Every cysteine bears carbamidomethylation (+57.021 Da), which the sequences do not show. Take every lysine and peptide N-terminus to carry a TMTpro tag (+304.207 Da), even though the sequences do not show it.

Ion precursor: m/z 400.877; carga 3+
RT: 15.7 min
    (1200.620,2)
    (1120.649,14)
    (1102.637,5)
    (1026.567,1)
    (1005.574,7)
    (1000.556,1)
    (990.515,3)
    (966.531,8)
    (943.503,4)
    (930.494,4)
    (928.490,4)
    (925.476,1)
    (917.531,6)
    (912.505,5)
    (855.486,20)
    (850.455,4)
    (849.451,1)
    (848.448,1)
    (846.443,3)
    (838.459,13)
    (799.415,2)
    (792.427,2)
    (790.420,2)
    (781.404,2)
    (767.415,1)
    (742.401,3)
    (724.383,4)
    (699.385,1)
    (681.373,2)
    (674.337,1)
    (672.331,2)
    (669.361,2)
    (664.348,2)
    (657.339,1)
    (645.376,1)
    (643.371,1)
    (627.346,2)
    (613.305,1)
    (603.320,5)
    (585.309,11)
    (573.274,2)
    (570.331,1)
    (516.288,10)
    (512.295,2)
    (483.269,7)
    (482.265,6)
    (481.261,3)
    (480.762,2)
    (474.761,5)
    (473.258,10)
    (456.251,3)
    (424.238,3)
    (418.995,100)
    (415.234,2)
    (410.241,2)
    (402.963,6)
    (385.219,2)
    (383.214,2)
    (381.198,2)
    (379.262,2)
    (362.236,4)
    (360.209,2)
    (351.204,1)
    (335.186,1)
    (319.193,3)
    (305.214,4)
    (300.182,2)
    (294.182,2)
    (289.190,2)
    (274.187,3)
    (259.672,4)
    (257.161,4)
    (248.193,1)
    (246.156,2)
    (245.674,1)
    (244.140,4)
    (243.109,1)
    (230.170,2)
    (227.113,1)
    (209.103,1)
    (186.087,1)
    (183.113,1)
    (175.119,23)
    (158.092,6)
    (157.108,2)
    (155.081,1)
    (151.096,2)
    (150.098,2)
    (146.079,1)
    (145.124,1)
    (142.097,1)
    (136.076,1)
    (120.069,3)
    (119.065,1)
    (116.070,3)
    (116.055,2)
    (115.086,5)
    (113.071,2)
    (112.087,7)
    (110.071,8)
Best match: GRS(ph)GGQVR (near certain, 99%)
PTMs: phosphorylation on S3
Formula: C39[13C]7H83N16[15N]2O17P
Theoretical neutral mass: 1199.6097 Da
Intensity explained: 20%
Backbone bonds with an ion: 5 of 7
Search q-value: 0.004
Source protein: Nuclear cap-binding protein subunit 2 (Ncbp2, Q9CQ49)
Protein positions: 128-135
Fragment annotation: 112.087 immonium R-NH3 | 157.108 y1-H2O+ | 158.092 y1-NH3+ | 175.119 y1+ | 257.161 y2-NH3+ | 259.672 b2++ | 274.187 y2+ | 294.182 b3-H3PO4++ | 305.214 cleaved tag | 351.204 b5-H3PO4++ | 362.236 b1+ | 385.219 y3-NH3+ | 415.234 b6-H3PO4++ | 516.288 y5+ | 585.309 y6-H3PO4+ | 657.339 a3+ | 1200.620 precursor+

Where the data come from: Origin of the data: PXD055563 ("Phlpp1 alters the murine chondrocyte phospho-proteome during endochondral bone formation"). The sample under study is from Mus musculus. Sample details: material: chondrocytes; extract: phosphopeptide enriched (Fe-NTA); fraction: 11. For digestion, trypsin was used. These spectra were measured on Orbitrap Fusion Lumos.